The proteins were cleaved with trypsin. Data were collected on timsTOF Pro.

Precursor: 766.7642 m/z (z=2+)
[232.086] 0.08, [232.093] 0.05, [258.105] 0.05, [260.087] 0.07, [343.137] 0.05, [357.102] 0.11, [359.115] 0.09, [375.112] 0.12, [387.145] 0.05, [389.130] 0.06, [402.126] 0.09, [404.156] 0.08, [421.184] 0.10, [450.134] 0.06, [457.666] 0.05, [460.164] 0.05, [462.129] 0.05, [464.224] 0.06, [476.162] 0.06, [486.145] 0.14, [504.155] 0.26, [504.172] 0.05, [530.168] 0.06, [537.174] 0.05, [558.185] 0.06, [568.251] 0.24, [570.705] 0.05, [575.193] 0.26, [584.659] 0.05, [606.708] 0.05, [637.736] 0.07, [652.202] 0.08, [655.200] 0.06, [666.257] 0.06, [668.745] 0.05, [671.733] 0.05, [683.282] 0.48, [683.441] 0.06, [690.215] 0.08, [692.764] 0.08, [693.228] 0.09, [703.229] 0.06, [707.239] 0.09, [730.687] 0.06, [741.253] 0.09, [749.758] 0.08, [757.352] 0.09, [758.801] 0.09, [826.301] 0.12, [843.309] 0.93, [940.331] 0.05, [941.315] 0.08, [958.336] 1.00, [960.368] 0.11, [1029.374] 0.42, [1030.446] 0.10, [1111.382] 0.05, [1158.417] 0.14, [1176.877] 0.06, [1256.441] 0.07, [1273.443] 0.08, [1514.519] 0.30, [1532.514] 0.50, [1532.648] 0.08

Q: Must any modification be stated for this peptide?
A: Yes, the peptide bears carbamidomethylation on C8 and carbamidomethylation on C12.

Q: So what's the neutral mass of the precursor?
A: 1531.514 Da, found by subtracting 1.00728 from the m/z and multiplying the difference by 2.

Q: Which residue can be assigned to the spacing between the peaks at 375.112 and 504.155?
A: The gap amounts to 129.043; the matching residue is glutamate (E) at residue mass 129.043.

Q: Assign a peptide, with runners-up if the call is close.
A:
- DGSDEADC[+57.0215]DFNC[+57.0215]K (99%)

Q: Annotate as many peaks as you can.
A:
mz,ion
958.336,y7+
843.309,y6+
1532.514,p+
683.282,y5+
1029.374,y8+
504.155,b5+
575.193,b6+
568.251,y4+
1158.417,y9+
486.145,b5-H2O+
375.112,b4+
357.102,b4-H2O+
421.184,y3+
690.215,b7+
1273.443,y10+
404.156,y3-NH3+
941.315,y7-NH3+
260.087,b3+
666.257,y5-NH3+
389.130,int GSDE
476.162,a5+
671.733,y11-H2O++
537.174,int C[+57.0215]DFN
232.093,a3+
940.331,y7-H2O+
462.129,int ADC[+57.0215]D
570.705,y9-H2O++

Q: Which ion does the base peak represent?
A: That's y7+ at m/z 958.336, in other words the last 7 residues (DCDFNCK), charge 1+.

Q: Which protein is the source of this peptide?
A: Low-density lipoprotein receptor-related protein 2 isoform X1 (si:dkey-88l16.3, A0A9R0A8Y0, Cyprinus carpio), residues 2052 to 2064; number of other genes with the same peptide: 1.

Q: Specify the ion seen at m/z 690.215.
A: m/z 690.215 = b7+; the first 7 residues (DGSDEAD), charge 1+.

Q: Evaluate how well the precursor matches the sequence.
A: The error is -3.4 ppm relative to the theoretical m/z of 766.7668.